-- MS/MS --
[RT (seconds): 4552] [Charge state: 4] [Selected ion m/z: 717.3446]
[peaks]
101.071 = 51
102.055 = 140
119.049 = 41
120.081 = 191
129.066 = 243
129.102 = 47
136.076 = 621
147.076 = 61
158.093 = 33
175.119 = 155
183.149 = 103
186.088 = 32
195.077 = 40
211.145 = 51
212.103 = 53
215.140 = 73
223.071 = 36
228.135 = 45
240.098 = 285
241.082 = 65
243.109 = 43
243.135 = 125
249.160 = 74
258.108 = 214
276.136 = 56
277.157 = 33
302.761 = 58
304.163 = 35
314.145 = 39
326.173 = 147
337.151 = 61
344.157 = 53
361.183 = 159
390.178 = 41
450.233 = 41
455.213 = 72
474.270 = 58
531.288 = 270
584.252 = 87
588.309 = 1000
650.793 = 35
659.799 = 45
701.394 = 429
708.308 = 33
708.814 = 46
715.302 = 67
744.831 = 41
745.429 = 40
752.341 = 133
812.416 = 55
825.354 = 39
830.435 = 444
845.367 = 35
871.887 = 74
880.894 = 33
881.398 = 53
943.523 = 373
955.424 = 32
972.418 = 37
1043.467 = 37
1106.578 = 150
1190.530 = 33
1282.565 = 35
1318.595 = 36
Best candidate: EQPLDEEMKEAFQNAYLELGGLGER
Estimated probability: 99%
Also possible: none found
Modified residues: none
Error: +0.1 ppm
Intensity explained: 85%
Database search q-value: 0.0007
Observed mass: 2865.349 Da
Residues the ladder does not order: E1-Q2, P3-A11, F12-N14
Interpreted peaks: Q immonium = 101.071; a1 = 102.055; F immonium = 120.081; Y immonium = 136.076; y1-NH3 = 158.093; y1 = 175.119; internal PL-CO = 183.149; internal NA = 186.088; internal PL = 211.145; internal LE-CO = 215.140; internal LGG = 228.135; b2-H2O = 240.098; b2-NH3 = 241.082; internal QN = 243.109; internal LE = 243.135; internal YL-CO = 249.160; b2 = 258.108; internal FQ = 276.136; internal YL = 277.157; y2 = 304.163; internal QNA = 314.145; internal PLD = 326.173; b3-H2O = 337.151; y3-NH3 = 344.157; y3 = 361.183; internal FQN = 390.178; b4-H2O = 450.233; internal PLDE = 455.213; y4 = 474.270; y5 = 531.288; internal PLDEE = 584.252; y6 = 588.309; b11²⁺ = 650.793; y7 = 701.394; internal PLDEEM = 715.302; y8-H2O = 812.416; y8 = 830.435; b14²⁺ = 845.367; b15-H2O²⁺ = 871.887; b15²⁺ = 880.894; b15²⁺ 13C = 881.398; y9 = 943.523; y10 = 1106.578; b11-H2O = 1282.565

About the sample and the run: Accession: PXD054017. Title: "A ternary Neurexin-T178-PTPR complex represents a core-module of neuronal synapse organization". The study covers Mus musculus and Rattus norvegicus. Enzymatic digestion was performed using trypsin.